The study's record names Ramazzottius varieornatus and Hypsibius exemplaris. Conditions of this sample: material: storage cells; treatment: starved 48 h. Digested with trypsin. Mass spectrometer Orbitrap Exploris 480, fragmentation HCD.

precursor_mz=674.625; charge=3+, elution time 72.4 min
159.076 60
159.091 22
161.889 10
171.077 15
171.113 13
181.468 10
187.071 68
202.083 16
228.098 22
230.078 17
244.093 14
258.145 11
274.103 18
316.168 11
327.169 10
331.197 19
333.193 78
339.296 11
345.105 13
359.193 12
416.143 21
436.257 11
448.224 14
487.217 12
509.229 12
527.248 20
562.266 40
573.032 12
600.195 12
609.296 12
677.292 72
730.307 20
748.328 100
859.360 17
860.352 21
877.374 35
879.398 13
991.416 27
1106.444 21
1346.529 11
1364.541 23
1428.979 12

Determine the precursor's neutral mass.
Neutral mass = 3 × (m/z − 1.00728) = 2020.853 Da.

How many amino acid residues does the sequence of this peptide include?
The peptide is 19 residues long.

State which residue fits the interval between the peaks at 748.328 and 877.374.
A gap of 129.046 fits glutamate (E), residue mass 129.043.

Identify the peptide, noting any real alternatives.
GESTGLLGSNDNEADNDWK (99%)

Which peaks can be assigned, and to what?
159.076 [a2] | 159.091 [W immonium] | 171.113 [int(GL)] | 187.071 [b2] | 202.083 [int(SN)] | 230.078 [int(ND)] | 244.093 [int(NE)] | 258.145 [int(LGS)] | 274.103 [b3] | 316.168 [y2-NH3] | 333.193 [y2] | 345.105 [int(DND)] | 359.193 [int(STGL)] | 416.143 [int(ADND)] | 448.224 [y3] | 527.248 [b6-H2O] | 562.266 [y4] | 677.292 [y5] | 748.328 [y6] | 859.360 [y7-H2O] | 860.352 [y7-NH3] | 877.374 [y7] | 991.416 [y8] | 1106.444 [y9] | 1346.529 [y12-H2O] | 1364.541 [y12]

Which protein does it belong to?
Vitellogenin domain-containing protein (RvY_01091-1, A0A1D1UL60, Ramazzottius varieornatus), residues 2813 to 2831.

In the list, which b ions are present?
b2 and b3.

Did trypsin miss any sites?
Missed sites: 0.